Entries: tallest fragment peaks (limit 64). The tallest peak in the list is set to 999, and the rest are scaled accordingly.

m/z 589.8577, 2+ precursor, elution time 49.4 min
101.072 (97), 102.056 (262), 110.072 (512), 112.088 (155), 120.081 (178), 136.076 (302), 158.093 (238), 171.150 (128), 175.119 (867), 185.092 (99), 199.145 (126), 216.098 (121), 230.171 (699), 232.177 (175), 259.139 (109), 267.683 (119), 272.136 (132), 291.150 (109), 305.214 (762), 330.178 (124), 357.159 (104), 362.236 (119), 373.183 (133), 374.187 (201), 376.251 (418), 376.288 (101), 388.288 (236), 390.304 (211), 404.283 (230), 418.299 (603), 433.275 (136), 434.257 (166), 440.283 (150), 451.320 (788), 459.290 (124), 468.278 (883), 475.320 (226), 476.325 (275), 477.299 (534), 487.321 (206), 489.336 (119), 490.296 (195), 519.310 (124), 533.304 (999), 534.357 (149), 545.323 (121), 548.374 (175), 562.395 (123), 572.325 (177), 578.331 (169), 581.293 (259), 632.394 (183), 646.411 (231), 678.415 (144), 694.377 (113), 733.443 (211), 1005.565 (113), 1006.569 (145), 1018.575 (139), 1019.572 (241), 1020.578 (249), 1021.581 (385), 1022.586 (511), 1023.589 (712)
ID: (+304.21)-IIDSVATR
Confidence in the match: 98%
Mods: a TMTpro tag on the N-terminus | Formula: C45[13C]7H92N12[15N]2O16 | Mass error: +1.5 ppm | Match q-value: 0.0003
What each peak is: y1 175.119 | y5 533.304 | b1 418.299 | b3 646.411 | b4 733.443 | y1-NH3 158.093 | y2-NH3 259.139 | y3-NH3 330.178 | a1 390.304 | immonium R-NH3 112.088 | tag ion 305.214

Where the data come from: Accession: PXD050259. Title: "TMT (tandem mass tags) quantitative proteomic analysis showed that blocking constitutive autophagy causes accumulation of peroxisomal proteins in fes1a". The biological source of the sample is Arabidopsis thaliana. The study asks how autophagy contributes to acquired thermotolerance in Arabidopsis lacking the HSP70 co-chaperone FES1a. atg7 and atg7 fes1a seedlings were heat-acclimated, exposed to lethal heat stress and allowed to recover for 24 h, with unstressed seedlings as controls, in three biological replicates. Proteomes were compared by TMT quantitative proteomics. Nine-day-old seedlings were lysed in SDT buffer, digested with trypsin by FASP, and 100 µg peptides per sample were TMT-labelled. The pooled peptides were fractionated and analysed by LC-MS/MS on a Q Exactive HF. The sample: material: seedlings; medium: MS solid medium. The protease here was trypsin. Mass spectrometer Q Exactive HF, fragmentation HCD.